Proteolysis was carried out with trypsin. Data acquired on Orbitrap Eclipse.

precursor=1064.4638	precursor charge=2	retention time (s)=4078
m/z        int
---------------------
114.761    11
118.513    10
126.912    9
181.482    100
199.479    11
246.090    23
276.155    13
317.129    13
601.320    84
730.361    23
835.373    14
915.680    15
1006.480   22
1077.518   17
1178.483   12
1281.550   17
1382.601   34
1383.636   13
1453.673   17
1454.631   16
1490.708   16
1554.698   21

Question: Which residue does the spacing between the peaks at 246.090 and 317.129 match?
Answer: Gap: 71.039 | Match: alanine (A) | Residue mass: 71.037

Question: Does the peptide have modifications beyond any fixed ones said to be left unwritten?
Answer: Yes. To report: oxidation on M10.

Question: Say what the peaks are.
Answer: y2+ = 276.16; y5+ = 601.32; y6+ = 730.36; y8+ = 1006.48; y9+ = 1077.52; y11+ = 1281.55; y12+ = 1382.60; y13+ = 1453.67; y14+ = 1554.70; b2+ = 246.09; b3+ = 317.13; y14-CH4SO+ = 1490.71

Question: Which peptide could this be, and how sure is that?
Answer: MNAQETATGM[Oxidation]AFEEPIDEK
Probability: 99%

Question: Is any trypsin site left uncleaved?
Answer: None.